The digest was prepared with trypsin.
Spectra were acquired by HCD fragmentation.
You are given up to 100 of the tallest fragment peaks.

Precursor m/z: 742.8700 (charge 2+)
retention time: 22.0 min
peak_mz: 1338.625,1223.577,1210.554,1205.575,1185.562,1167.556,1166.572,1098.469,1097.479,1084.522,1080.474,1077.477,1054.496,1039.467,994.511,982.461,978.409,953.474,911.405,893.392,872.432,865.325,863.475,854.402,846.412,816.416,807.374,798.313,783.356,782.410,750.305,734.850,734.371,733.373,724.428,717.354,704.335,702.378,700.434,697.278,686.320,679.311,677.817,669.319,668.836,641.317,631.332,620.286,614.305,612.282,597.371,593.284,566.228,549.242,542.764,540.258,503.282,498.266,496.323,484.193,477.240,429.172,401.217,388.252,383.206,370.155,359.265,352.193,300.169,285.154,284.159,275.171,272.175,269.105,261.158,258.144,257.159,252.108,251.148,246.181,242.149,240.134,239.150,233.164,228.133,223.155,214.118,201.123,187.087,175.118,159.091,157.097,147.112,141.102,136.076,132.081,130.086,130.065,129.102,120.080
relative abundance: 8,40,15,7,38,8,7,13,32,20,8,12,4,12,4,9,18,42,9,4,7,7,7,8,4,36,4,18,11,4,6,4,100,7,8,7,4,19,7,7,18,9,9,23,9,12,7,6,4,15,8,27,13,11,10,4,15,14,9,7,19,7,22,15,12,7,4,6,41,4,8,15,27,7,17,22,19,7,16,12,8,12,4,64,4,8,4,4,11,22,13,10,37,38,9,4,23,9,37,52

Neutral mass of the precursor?
A neutral mass of 1483.725 Da follows from (m/z − 1.00728) × 2.

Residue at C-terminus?
K, lysine.

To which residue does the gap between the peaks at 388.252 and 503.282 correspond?
Spacing 115.030 -> aspartate (D), residue mass 115.027.

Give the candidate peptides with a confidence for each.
{"LWTMHNAQDLQK": 0.99}

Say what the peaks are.
129.10 = y1-18; 130.09 = y1-17; 147.11 = y1; 159.09 = W immonium; 242.15 = int(LQ); 252.11 = int(HN); 257.16 = y2-18; 258.14 = y2-17; 269.11 = int(MH); 272.18 = a2; 275.17 = y2; 300.17 = b2; 370.16 = int(TMH); 383.21 = b3-18; 388.25 = y3; 401.22 = b3; 429.17 = int(NAQD); 477.24 = y8^2; 484.19 = int(TMHN); 503.28 = y4; 542.76 = y9^2; 549.24 = b9^2; 593.28 = y10^2; 614.31 = y5-17; 631.33 = y5; 641.32 = a5; 669.32 = b5; 677.82 = y11-17^2; 686.32 = y11^2; 702.38 = y6; 783.36 = b6; 816.42 = y7; 854.40 = b7; 953.47 = y8; 982.46 = b8; 1084.52 = y9; 1097.48 = b9; 1167.56 = y10-18; 1185.56 = y10; 1210.55 = b10; 1338.63 = b11
Further peaks fit a co-eluting peptide: FLGGDMEHTHLVK, 2+, precursor 742.37. Ions: 246.18 = y2; 261.16 = b2; 359.27 = y3; 496.32 = y4; 597.37 = y5; 750.31 = b7; 863.48 = y7; 994.51 = y8; 1223.58 = y11